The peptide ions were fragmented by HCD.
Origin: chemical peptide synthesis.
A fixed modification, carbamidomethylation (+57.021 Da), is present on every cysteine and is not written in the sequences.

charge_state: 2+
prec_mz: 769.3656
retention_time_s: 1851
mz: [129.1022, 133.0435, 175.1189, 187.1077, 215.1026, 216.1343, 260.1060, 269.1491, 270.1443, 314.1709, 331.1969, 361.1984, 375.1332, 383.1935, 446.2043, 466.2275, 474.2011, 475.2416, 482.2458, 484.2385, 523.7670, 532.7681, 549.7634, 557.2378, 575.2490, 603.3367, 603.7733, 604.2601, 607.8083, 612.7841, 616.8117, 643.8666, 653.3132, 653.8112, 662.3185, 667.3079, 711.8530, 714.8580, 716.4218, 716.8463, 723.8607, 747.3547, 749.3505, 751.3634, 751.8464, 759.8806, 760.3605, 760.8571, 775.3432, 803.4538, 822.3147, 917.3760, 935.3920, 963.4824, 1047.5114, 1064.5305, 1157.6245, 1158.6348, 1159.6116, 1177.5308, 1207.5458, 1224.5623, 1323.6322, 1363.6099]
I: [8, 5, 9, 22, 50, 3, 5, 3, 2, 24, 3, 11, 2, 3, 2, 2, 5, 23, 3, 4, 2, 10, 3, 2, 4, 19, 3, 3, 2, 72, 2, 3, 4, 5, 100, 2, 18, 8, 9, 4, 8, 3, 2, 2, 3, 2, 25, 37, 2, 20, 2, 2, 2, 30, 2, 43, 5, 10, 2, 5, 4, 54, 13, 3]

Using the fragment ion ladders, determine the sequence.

The precursor m/z of 769.3656 at charge 2+ translates to a neutral mass of 1536.717 Da.

y ladder as read from the C-terminus, with water plus a proton (19.018) as the base:
y1 175.1189: +156.1011 = R
y2 361.1984: +186.0795 = W
y3 475.2416: +114.0432 = N
y4 603.3367: +128.0951 = K
y5 716.4218: +113.0851 = L/I
y6 803.4538: +87.0320 = S
y7 963.4824: +160.0286 = C(+57.02)
y8 1064.5305: +101.0481 = T
y9 1224.5623: +160.0318 = C(+57.02)
y10 1323.6322: +99.0699 = V
Subtract the last y ion from the whole peptide (MH+): 214.09 = perhaps D + V (order unknown)

From the N-terminus, the b series, with one proton (1.007) as its origin:
b2 215.1026: +214.0953 = perhaps D + V (order unknown)
b3 314.1709: +99.0683 = V
b4 474.2011: +160.0302 = C(+57.02)
b5 575.2490: +101.0479 = T
b7 822.3147: +247.0657 = perhaps C(+57.02) + S (order unknown)
b8 935.3920: +113.0773 = L/I
b10 1177.5308: +242.1388 = perhaps E + L/I, or K + N (order unknown)
b11 1363.6099: +186.0791 = W
MH+ - H2O - last b ion: 156.10 = R

That gives [gap 214.0953]VCTCSLKNWR; these steps do not settle the rest. Read L as L or I.

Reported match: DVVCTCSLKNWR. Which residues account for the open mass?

Gap 214.0953 -> DV (214.095)
Its calculated mass is 1536.718 Da, and the precursor gives 1536.717.

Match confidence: 0.99
Peak labels: 662.3185 is y10++, 612.7841 is y9++, 1224.5623 is y9+, 215.1026 is b2+, 1064.5305 is y8+, 760.8571 is precursor-NH3++, 963.4824 is y7+, 760.3605 is precursor-H2O++, 314.1709 is b3+, 475.2416 is y3+, 187.1077 is a2+, 803.4538 is y6+, 603.3367 is y4+, 711.8530 is y11++, 1323.6322 is y10+, 361.1984 is y2+, 532.7681 is y8++, 175.1189 is y1+, 716.4218 is y5+, 474.2011 is b4+, 260.1060 is VC internal, 133.0435 is imm. C(cam), 653.8112 is y10-NH3++, 1177.5308 is b10+, 575.2490 is b5+, 653.3132 is y10-H2O++, 603.7733 is y9-H2O++, 482.2458 is y7++, 1363.6099 is b11+, 1047.5114 is y8-NH3+, 935.3920 is b8+, 557.2378 is b5-H2O+, 446.2043 is a4+, 822.3147 is b7+, 523.7670 is y8-H2O++